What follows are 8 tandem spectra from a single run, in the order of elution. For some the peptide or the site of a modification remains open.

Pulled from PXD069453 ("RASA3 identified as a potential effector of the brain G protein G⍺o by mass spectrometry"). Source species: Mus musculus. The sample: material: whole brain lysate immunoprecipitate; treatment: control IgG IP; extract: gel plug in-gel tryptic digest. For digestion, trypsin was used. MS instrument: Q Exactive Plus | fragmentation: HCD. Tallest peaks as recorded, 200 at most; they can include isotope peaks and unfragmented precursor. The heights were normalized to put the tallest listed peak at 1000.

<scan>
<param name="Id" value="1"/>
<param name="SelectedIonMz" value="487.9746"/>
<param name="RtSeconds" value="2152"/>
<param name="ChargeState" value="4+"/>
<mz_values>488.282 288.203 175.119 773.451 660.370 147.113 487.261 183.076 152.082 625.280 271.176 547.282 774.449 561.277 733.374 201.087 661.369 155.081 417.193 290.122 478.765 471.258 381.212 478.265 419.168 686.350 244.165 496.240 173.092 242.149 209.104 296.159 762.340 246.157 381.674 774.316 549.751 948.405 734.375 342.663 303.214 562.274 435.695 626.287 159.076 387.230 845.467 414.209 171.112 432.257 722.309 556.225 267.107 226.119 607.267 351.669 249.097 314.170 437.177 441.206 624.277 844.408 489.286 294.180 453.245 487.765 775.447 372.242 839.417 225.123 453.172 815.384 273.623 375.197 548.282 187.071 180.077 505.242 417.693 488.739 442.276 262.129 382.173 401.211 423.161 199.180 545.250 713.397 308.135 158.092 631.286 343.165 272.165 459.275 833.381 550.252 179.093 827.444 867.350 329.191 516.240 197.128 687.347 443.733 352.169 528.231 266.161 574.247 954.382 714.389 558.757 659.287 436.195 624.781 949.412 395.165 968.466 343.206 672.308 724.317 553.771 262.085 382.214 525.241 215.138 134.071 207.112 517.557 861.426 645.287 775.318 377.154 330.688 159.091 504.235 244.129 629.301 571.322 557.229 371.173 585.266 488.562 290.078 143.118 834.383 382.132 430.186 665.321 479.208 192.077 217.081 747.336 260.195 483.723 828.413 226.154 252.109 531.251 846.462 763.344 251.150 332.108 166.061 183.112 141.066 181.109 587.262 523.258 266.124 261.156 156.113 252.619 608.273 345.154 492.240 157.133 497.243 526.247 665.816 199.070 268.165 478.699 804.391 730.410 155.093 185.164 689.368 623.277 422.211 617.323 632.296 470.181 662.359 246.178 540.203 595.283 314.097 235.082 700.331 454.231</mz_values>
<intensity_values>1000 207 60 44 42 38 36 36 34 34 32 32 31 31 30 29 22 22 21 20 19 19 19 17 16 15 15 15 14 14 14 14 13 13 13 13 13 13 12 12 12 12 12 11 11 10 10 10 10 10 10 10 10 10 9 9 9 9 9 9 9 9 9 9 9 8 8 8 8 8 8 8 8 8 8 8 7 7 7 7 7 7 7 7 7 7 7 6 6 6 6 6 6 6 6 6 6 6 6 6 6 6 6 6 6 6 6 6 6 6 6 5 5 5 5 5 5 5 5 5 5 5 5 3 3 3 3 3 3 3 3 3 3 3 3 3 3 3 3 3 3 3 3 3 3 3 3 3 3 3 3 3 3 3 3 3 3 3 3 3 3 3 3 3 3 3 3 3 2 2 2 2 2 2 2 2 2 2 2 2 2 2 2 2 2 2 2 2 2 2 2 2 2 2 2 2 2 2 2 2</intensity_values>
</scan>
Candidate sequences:
- (ac)-HQEHKGEIDAHEDSFK (strong, 85%)
Theoretical neutral mass: 1947.8711 Da
Bonds covered: 13 of 15
Protein's organism: Mus musculus
Neutral mass: 1947.869 Da
Explained peaks: 147.113 -> y1+ | 152.082 -> a1+ | 180.077 -> b1+ | 290.122 -> b2-H2O+ | 294.180 -> y2+ | 308.135 -> b2+ | 314.097 -> internal EDS-H2O | 332.108 -> internal EDS | 342.663 -> b5-H2O++ | 343.165 -> b5-H2O++ 13C | 351.669 -> b5++ | 352.169 -> b5++ 13C | 371.173 -> b6-H2O++ | 377.154 -> internal QEH-H2O | 381.212 -> y3+ | 381.674 -> y6++ | 382.132 -> internal HED | 382.173 -> y6++ 13C | 395.165 -> internal QEH | 417.193 -> y7++ | 417.693 -> y7++ 13C | 419.168 -> b3-H2O+ | 435.695 -> b7-H2O++ | 436.195 -> b7-H2O++ 13C | 437.177 -> b3+ | 453.172 -> internal DAHE | 479.208 -> y4-NH3+ | 483.723 -> prec-NH3++++ | 492.240 -> b8-H2O++ | 496.240 -> y4+ | 497.243 -> y4+ 13C | 523.258 -> internal QEHK | 531.251 -> y9++ | 549.751 -> b9-H2O++ | 550.252 -> b9-H2O++ 13C | 556.225 -> b4-H2O+ | 557.229 -> b4-H2O+ 13C | 558.757 -> b9++ | 585.266 -> b10-H2O++ | 607.267 -> y5-H2O+ | 608.273 -> y5-H2O+ 13C | 624.277 -> y11++ | 624.781 -> y11++ 13C | 625.280 -> y5+ | 626.287 -> y5+ 13C | 762.340 -> y6+ | 763.344 -> y6+ 13C | 833.381 -> y7+ | 834.383 -> y7+ 13C | 948.405 -> y8+ | 949.412 -> y8+ 13C

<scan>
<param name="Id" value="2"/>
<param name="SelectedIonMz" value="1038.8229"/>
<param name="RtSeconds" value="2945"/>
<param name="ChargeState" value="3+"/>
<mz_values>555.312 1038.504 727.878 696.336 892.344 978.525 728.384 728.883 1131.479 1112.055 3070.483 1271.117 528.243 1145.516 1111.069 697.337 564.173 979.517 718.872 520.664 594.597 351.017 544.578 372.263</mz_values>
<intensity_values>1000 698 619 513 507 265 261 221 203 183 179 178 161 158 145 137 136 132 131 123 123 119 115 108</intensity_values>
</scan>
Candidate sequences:
- VASASGGSC(cam)DAPAPAPFN(deam)HRPGSHLDSHRR as its M+2 isotope (weak, 60%)
Neutral mass: 3113.447 Da (M+2 peak)
Explained peaks: 528.243 -> internal PAPFN(deam) | 555.312 -> y4+ | 718.872 -> y12-H2O++ | 727.878 -> y12++ | 728.384 -> y12++ 13C | 728.883 -> y12++ 13C2 | 892.344 -> b10+ | 1111.069 -> y20++ | 1131.479 -> b13+

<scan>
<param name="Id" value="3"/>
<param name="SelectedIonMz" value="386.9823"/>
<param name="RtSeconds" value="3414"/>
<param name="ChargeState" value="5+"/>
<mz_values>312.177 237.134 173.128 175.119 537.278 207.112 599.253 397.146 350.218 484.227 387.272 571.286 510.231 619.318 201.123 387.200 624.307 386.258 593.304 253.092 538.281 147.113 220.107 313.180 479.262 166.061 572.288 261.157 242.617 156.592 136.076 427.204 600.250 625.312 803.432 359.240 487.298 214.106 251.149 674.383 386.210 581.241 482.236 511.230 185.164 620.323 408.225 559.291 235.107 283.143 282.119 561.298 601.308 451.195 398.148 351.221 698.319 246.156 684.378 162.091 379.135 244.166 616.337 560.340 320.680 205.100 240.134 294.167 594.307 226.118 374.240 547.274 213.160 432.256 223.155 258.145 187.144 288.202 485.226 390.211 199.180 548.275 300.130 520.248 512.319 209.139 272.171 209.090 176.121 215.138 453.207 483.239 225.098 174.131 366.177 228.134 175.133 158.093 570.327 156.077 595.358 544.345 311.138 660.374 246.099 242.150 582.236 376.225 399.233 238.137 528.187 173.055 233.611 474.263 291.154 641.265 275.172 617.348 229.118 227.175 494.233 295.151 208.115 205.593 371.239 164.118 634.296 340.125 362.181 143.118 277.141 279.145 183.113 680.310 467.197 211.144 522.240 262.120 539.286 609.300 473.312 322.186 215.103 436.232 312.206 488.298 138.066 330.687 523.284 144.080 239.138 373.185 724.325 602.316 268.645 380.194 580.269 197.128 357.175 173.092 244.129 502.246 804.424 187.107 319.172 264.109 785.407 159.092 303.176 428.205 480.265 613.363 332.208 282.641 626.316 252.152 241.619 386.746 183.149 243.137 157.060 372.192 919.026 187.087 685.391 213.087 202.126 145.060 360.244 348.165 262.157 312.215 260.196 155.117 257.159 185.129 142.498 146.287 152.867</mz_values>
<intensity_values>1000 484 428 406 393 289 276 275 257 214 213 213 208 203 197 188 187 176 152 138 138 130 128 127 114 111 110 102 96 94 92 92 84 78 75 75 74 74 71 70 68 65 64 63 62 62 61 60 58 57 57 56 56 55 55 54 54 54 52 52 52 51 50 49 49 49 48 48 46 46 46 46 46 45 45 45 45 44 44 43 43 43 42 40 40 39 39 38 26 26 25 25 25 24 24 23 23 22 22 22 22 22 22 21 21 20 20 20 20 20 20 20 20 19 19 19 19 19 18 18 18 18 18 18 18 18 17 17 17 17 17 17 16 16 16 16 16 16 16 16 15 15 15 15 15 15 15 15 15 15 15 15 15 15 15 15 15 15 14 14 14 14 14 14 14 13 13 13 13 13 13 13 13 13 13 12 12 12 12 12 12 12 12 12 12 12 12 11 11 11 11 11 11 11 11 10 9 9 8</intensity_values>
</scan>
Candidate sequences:
- VHLENMGSHDIVDGN(deam)HR (very strong, 99%)
Theoretical neutral mass: 1929.8752 Da
Bonds covered: 10 of 16
Neutral mass: 1929.875 Da
Explained peaks: 156.592 -> y2++ | 158.093 -> y1-NH3+ | 175.119 -> y1+ | 176.121 -> y1+ 13C | 205.593 -> y3-NH3++ | 209.139 -> a2+ | 214.106 -> y3++ | 237.134 -> b2+ | 238.137 -> b2+ 13C | 240.134 -> b4++ | 242.617 -> y4++ | 264.109 -> internal GSH-H2O | 282.119 -> internal GSH | 294.167 -> y2-H2O+ | 295.151 -> y2-NH3+ | 300.130 -> y5++ | 312.177 -> y2+ | 313.180 -> y2+ 13C | 332.208 -> b3-H2O+ | 340.125 -> internal SHD | 350.218 -> b3+ | 351.221 -> b3+ 13C | 357.175 -> internal LEN | 362.181 -> internal HLE-H2O | 366.177 -> internal HDI | 380.194 -> internal HLE | 397.146 -> internal GSHD | 398.148 -> internal GSHD 13C | 427.204 -> y3+ | 428.205 -> y3+ 13C | 453.207 -> internal SHDI | 467.197 -> y4-NH3+ | 479.262 -> b4+ | 480.265 -> b4+ 13C | 484.227 -> y4+ | 485.226 -> y4+ 13C | 494.233 -> internal HLEN | 581.241 -> y5-H2O+ | 593.304 -> b5+ | 594.307 -> b5+ 13C | 599.253 -> y5+ | 680.310 -> y6-H2O+ | 698.319 -> y6+

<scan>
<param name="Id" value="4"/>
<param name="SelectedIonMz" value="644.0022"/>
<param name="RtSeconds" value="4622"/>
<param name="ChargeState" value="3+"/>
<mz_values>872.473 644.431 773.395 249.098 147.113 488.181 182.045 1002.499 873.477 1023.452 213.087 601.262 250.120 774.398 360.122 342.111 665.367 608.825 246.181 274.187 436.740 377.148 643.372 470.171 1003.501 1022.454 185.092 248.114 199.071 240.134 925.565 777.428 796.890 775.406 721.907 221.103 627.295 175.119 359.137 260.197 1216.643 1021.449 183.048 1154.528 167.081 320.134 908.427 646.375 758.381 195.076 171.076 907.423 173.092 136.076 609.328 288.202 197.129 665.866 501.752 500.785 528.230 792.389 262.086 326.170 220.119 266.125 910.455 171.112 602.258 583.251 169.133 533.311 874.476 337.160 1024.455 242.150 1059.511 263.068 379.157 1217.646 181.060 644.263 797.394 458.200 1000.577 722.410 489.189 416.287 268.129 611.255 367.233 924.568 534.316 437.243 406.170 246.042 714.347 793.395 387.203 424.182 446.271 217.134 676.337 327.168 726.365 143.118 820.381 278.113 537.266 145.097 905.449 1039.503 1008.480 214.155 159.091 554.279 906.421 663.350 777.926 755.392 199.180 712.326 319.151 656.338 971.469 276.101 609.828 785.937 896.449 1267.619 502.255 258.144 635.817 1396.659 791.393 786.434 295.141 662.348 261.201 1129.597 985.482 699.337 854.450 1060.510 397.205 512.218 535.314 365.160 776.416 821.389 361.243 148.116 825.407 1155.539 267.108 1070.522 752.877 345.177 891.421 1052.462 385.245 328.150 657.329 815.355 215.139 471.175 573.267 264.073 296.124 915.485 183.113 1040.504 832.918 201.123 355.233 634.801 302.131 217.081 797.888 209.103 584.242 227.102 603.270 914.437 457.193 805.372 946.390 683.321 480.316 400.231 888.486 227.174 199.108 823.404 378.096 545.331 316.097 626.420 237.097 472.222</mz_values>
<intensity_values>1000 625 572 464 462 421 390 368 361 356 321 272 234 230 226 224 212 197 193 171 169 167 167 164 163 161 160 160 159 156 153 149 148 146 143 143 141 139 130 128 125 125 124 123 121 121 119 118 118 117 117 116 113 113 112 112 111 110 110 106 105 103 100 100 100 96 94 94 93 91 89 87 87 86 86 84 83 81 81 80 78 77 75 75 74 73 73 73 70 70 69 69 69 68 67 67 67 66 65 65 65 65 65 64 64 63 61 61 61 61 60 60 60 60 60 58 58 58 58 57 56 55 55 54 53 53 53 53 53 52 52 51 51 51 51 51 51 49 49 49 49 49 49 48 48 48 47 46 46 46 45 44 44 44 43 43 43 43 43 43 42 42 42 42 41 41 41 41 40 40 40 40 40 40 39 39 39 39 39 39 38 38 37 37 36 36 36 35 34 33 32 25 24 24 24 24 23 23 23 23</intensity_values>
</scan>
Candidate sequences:
- (+26)-EGM(ox)QLISEKPETEAVVK (strong, 85%)
Theoretical neutral mass: 1928.9765 Da
Bonds covered: 13 of 16
Protein's organism: Mus musculus
Neutral mass: 1928.985 Da
Explained peaks: 147.113 -> y1+ | 148.116 -> y1+ 13C | 185.092 -> a2+ | 195.076 -> b2-H2O+ | 213.087 -> b2+ | 246.181 -> y2+ | 296.124 -> b3-CH4SO+ | 327.168 -> internal SEK-H2O | 328.150 -> internal PET | 342.111 -> b3-H2O+ | 345.177 -> internal SEK | 355.233 -> internal QLI | 360.122 -> b3+ | 416.287 -> y4+ | 424.182 -> b4-CH4SO+ | 436.740 -> y8++ | 437.243 -> y8++ 13C | 457.193 -> internal PETE | 470.171 -> b4-H2O+ | 471.175 -> b4-H2O+ 13C | 488.181 -> b4+ | 500.785 -> y9++ | 528.230 -> internal PETEA | 537.266 -> b5-CH4SO+ | 545.331 -> y5+ | 573.267 -> a5+ | 583.251 -> b5-H2O+ | 584.242 -> b5-NH3+ | 601.262 -> b5+ | 608.825 -> y11++ | 609.328 -> y11++ 13C | 609.828 -> y11++ 13C2 | 627.295 -> internal PETEAV | 646.375 -> y6+ | 665.367 -> y12++ | 665.866 -> y12++ 13C | 714.347 -> b6+ | 721.907 -> y13++ | 722.410 -> y13++ 13C | 777.428 -> y14-NH3++ | 777.926 -> y14-NH3++ 13C | 785.937 -> y14++ | 786.434 -> y14++ 13C | 854.450 -> y8-H2O+ | 872.473 -> y8+ | 873.477 -> y8+ 13C | 874.476 -> y8+ 13C2 | 1000.577 -> y9+ | 1129.597 -> y10+ | 1216.643 -> y11+ | 1217.646 -> y11+ 13C

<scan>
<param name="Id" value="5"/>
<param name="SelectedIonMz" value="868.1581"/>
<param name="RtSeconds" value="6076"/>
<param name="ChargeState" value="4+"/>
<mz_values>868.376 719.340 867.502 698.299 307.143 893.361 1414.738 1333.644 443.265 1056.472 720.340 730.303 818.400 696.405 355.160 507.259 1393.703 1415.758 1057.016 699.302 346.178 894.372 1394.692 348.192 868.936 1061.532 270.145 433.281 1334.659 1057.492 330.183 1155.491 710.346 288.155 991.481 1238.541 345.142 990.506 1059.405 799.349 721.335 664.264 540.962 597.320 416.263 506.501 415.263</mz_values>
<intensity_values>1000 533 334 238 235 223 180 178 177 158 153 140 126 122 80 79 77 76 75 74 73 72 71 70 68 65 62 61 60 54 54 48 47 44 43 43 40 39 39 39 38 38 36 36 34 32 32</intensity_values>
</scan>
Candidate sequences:
- TQDQQEYYVTTPGAEVEDPQKATAVPDSLC(cam)K as its M+1 isotope (strong, 90%)
Theoretical neutral mass: 3467.6039 Da
Bonds covered: 11 of 30
Protein's organism: Mus musculus
Neutral mass: 3468.603 Da (M+1 peak)
Explained peaks: 307.143 -> y2+ | 345.142 -> b3+ | 355.160 -> internal PGAE | 507.259 -> y4+ | 719.340 -> y6+ | 720.340 -> y6+ 13C | 730.303 -> b6+ | 818.400 -> y7+ | 893.361 -> b7+ | 894.372 -> b7+ 13C | 990.506 -> y9+ | 1061.532 -> y10+ | 1155.491 -> b9+ | 1238.541 -> b10-H2O+ | 1414.738 -> y13+

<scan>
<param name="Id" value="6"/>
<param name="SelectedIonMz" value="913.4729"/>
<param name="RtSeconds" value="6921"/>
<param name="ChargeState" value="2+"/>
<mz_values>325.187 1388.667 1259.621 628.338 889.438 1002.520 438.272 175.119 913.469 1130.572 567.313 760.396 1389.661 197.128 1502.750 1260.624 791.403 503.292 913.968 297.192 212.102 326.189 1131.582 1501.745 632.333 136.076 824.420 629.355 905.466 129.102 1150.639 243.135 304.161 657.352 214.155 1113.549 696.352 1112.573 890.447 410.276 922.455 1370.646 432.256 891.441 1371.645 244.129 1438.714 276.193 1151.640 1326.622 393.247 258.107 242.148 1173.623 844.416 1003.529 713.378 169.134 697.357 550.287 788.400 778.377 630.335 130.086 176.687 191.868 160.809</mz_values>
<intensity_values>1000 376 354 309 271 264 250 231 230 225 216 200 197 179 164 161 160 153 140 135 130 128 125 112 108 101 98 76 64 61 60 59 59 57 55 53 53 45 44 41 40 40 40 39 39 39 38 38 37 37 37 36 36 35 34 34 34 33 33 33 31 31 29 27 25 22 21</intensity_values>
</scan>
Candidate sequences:
- (+26)-IGQLEEQLEQEAKER (strong, 90%)
Theoretical neutral mass: 1824.9218 Da
Bonds covered: 13 of 14
Protein's organism: Mus musculus
Neutral mass: 1824.931 Da
Explained peaks: 169.134 -> a2+ | 175.119 -> y1+ | 197.128 -> b2+ | 214.155 -> internal QL-CO | 242.148 -> internal QL | 243.135 -> internal LE | 258.107 -> internal EQ | 297.192 -> a3+ | 304.161 -> y2+ | 325.187 -> b3+ | 326.189 -> b3+ 13C | 410.276 -> a4+ | 432.256 -> y3+ | 438.272 -> b4+ | 503.292 -> y4+ | 550.287 -> b5-NH3+ | 567.313 -> b5+ | 632.333 -> y5+ | 696.352 -> b6+ | 697.357 -> b6+ 13C | 760.396 -> y6+ | 824.420 -> b7+ | 889.438 -> y7+ | 890.447 -> y7+ 13C | 913.469 -> prec++ | 913.968 -> prec++ 13C | 1002.520 -> y8+ | 1003.529 -> y8+ 13C | 1112.573 -> y9-H2O+ | 1113.549 -> y9-NH3+ | 1130.572 -> y9+ | 1131.582 -> y9+ 13C | 1259.621 -> y10+ | 1260.624 -> y10+ 13C | 1370.646 -> y11-H2O+ | 1371.645 -> y11-H2O+ 13C | 1388.667 -> y11+ | 1389.661 -> y11+ 13C | 1501.745 -> y12+ | 1502.750 -> y12+ 13C

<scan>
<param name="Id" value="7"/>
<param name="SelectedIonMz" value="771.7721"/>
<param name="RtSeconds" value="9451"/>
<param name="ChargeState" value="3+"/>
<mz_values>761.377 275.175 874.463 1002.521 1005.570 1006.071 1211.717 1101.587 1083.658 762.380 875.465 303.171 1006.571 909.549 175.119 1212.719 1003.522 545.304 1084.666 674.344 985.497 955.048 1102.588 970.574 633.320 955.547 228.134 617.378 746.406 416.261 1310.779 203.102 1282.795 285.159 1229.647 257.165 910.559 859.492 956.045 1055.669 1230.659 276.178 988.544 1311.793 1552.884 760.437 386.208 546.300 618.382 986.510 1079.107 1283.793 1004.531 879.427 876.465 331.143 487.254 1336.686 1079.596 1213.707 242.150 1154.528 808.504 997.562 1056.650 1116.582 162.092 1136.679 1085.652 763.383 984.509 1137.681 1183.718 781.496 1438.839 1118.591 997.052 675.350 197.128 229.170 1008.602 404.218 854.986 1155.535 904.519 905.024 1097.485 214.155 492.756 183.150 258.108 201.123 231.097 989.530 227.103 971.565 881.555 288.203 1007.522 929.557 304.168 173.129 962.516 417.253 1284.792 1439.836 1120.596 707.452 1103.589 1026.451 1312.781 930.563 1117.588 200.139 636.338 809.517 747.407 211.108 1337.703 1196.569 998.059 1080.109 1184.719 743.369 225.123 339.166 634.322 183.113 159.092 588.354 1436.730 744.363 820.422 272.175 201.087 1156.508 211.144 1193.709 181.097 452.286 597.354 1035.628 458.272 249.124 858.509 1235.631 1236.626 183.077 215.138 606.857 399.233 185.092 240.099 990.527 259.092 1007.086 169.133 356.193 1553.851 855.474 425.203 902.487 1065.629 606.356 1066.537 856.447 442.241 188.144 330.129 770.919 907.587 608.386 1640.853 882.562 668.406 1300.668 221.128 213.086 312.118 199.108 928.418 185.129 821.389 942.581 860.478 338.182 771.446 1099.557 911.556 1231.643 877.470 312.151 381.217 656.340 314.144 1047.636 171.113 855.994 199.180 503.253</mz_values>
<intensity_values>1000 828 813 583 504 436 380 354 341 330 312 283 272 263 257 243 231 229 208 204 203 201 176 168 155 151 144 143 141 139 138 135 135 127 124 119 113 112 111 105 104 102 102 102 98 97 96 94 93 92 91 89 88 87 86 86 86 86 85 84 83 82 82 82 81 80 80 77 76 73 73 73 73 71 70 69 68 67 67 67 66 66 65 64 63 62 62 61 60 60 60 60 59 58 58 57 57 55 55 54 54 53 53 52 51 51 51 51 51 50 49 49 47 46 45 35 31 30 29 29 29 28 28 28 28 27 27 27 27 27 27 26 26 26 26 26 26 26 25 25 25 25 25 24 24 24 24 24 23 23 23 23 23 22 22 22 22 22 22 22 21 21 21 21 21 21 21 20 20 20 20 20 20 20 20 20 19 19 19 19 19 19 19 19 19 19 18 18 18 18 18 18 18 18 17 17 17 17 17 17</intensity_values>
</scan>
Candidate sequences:
- (carb)-LFTTVRPLIQVQLSEEQIR (strong, 85%)
Theoretical neutral mass: 2312.2852 Da
Bonds covered: 17 of 18
Protein's organism: Mus musculus
Neutral mass: 2312.294 Da
Explained peaks: 173.129 -> internal TV-CO | 175.119 -> y1+ | 183.113 -> internal TV-H2O | 183.150 -> internal PL-CO | 185.092 -> internal TT-H2O | 200.139 -> internal QV-CO | 201.123 -> internal TV | 203.102 -> internal TT | 211.144 -> internal PL | 214.155 -> internal IQ-CO | 221.128 -> internal FT-CO | 228.134 -> internal QV | 231.097 -> internal EE-CO | 240.099 -> internal EQ-H2O | 242.150 -> internal IQ | 249.124 -> internal FT | 258.108 -> internal EQ | 259.092 -> internal EE | 288.203 -> y2+ | 304.168 -> b2+ | 356.193 -> internal QVQ | 381.217 -> b6++ | 399.233 -> y3-NH3+ | 416.261 -> y3+ | 452.286 -> internal PLIQ | 458.272 -> internal TTVR | 492.756 -> y8-H2O++ | 545.304 -> y4+ | 606.857 -> b10++ | 656.340 -> y5-H2O+ | 674.344 -> y5+ | 675.350 -> y5+ 13C | 743.369 -> y6-H2O+ | 761.377 -> y6+ | 762.380 -> y6+ 13C | 763.383 -> y6+ 13C2 | 854.986 -> y14++ | 856.447 -> y7-H2O+ | 874.463 -> y7+ | 875.465 -> y7+ 13C | 876.465 -> y7+ 13C2 | 877.470 -> y7+ 13C3 | 904.519 -> y15++ | 905.024 -> y15++ 13C | 955.048 -> y16++ | 955.547 -> y16++ 13C | 956.045 -> y16++ 13C2 | 971.565 -> b8+ | 984.509 -> y8-H2O+ | 985.497 -> y8-NH3+ | 997.052 -> y17-NH3++ | 997.562 -> y17-NH3++ 13C | 998.059 -> y17-NH3++ 13C2 | 1002.521 -> y8+ | 1003.522 -> y8+ 13C | 1004.531 -> y8+ 13C2 | 1005.570 -> y17++ | 1006.071 -> y17++ 13C | 1006.571 -> y17++ 13C2 | 1079.107 -> y18++ | 1101.587 -> y9+ | 1102.588 -> y9+ 13C | 1103.589 -> y9+ 13C2 | 1229.647 -> y10+ | 1230.659 -> y10+ 13C

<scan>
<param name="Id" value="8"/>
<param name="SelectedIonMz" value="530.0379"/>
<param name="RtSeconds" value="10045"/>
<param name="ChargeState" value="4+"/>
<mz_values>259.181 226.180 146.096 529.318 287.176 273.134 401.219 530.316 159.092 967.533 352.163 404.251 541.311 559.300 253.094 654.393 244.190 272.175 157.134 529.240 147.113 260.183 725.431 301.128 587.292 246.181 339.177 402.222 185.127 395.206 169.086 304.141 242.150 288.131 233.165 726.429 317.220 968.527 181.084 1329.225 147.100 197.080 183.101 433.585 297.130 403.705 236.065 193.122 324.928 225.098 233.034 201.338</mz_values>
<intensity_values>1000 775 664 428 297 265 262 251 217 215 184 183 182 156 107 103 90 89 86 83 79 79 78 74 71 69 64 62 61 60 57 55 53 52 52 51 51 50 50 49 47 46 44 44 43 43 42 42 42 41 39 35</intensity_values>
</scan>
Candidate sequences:
- (+26)-LFNWIVDHVNQALHSAVK (strong, 85%)
Theoretical neutral mass: 2116.1218 Da
Bonds covered: 11 of 17
Protein's organism: Mus musculus
Neutral mass: 2116.122 Da
Explained peaks: 147.113 -> y1+ | 157.134 -> internal AL-CO | 159.092 -> immonium W | 185.127 -> internal AL | 225.098 -> internal HS | 246.181 -> y2+ | 253.094 -> internal DH | 259.181 -> a2+ | 260.183 -> a2+ 13C | 273.134 -> internal NW-CO | 287.176 -> b2+ | 301.128 -> internal NW | 317.220 -> y3+ | 352.163 -> internal VDH | 395.206 -> internal HSAV | 401.219 -> b3+ | 402.222 -> b3+ 13C | 404.251 -> y4+ | 541.311 -> y5+ | 559.300 -> a4+ | 587.292 -> b4+ | 654.393 -> y6+ | 725.431 -> y7+ | 726.429 -> y7+ 13C | 967.533 -> y9+